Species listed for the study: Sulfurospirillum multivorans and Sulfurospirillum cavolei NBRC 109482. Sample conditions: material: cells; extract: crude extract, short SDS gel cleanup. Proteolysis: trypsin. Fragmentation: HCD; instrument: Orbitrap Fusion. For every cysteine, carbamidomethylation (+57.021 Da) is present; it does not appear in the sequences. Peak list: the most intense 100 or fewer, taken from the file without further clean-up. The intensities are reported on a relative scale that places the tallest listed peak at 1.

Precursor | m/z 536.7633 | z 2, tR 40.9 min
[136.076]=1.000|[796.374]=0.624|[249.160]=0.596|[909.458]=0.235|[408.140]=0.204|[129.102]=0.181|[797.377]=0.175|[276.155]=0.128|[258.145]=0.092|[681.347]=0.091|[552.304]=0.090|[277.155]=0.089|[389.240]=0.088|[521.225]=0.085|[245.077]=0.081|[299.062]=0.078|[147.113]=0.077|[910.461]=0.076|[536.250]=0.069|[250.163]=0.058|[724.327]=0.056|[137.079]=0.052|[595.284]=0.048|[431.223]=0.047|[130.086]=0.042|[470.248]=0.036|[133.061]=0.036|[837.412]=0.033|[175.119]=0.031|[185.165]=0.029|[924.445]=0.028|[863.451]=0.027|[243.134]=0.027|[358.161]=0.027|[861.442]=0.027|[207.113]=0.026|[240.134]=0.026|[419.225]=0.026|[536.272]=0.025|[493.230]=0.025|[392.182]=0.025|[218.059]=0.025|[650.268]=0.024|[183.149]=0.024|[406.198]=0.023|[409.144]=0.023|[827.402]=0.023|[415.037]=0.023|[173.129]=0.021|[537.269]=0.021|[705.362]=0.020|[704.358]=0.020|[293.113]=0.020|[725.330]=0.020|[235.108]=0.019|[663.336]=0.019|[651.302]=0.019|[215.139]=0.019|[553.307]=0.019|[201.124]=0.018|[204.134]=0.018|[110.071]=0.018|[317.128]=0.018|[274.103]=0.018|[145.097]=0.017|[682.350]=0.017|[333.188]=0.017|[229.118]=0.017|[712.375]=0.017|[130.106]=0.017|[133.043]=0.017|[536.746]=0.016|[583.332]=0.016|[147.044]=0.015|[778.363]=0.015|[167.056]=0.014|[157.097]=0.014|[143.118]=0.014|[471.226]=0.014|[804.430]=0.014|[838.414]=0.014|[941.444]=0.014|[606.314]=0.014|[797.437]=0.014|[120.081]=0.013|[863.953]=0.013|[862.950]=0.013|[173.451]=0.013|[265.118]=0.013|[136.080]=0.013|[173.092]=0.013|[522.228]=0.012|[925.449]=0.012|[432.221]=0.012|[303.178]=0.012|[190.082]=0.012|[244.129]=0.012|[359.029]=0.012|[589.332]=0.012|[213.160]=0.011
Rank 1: YLDEYIEK
Confidence: high
Modified residues: none
Matched intensity: 76%
Cleavages seen: 7 of 7
Organism: Sulfurospirillum multivorans
What each peak is: 129.102 y1-H2O, 130.086 y1-NH3, 130.106 y1-H2O M+1, 136.076 imm(Y), 137.079 imm(Y) M+1, 147.113 y1, 201.124 int(LD-CO), 215.139 int(IE-CO), 229.118 int(LD), 243.134 int(IE), 245.077 int(DE), 249.160 a2, 250.163 a2 M+1, 258.145 y2-H2O, 265.118 int(EY-CO), 276.155 y2, 277.155 b2, 293.113 int(EY), 358.161 int(LDE), 389.240 y3, 392.182 b3, 406.198 int(EYI), 408.140 int(DEY), 409.144 int(DEY) M+1, 493.230 a4, 521.225 b4, 522.228 b4 M+1, 552.304 y4, 553.307 y4 M+1, 663.336 y5-H2O, 681.347 y5, 682.350 y5 M+1, 778.363 y6-H2O, 796.374 y6, 797.377 y6 M+1, 909.458 y7, 910.461 y7 M+1